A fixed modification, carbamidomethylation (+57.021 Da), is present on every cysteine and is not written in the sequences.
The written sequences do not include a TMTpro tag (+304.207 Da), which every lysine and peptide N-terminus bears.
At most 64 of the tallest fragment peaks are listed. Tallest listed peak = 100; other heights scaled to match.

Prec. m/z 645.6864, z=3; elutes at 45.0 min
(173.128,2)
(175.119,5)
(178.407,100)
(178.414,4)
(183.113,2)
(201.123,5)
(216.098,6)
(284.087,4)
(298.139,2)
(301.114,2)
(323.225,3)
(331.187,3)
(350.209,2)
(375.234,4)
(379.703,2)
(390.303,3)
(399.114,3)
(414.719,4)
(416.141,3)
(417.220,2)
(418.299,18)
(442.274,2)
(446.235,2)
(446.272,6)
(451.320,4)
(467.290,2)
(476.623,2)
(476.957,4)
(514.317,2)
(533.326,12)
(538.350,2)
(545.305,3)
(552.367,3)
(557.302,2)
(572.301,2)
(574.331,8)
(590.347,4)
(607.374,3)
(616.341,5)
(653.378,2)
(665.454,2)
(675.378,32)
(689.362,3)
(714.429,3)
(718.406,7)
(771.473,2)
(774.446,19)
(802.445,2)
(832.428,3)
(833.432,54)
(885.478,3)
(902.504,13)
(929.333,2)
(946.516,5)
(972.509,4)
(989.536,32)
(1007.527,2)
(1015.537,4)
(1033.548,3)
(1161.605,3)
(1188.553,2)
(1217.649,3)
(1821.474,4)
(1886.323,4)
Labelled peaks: 173.128 (int. IS-CO), 175.119 (y1), 183.113 (int. IS-H2O), 201.123 (int. IS), 216.098 (int. SQ), 301.114 (int. DGQ), 375.234 (y3), 390.303 (a1), 416.141 (int. DGQD), 418.299 (b1), 446.272 (y4), 533.326 (b2), 557.302 (y5-NH3), 574.331 (y5), 590.347 (b3), 675.378 (y6), 718.406 (b4), 774.446 (y7), 833.432 (b5), 885.478 (y8-NH3), 902.504 (y8), 946.516 (b6), 972.509 (y9-NH3), 989.536 (y9), 1015.537 (b7-H2O), 1033.548 (b7), 1161.605 (b8), 1217.649 (y11)
Peptide call: IDGQDISQVTQASLR
Confidence: 0.99
Chemical formula: C75[13C]7H140N22[15N]2O29; Theoretical neutral mass: 1934.0394 Da; Precursor error: -1.0 ppm; Share of listed intensity explained: 57%; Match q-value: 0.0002; Protein: ATP-binding cassette sub-family B member 6 (ABCB6, Q9NP58); Taxon: Homo sapiens

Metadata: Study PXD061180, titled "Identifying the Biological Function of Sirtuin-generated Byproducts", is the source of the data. Sample species: Homo sapiens. Experimental condition: strain: HCT116; material: cell lysate; extract: soluble fraction after 48-58 °C heat gradient; multiplexed treatments: water control, O-acetyl-ADP-ribose, ADP-ribose, nicotinamide, NAD, AMP (1 mM each). Proteins were digested with trypsin. Spectra were recorded on Orbitrap Fusion Lumos using HCD fragmentation.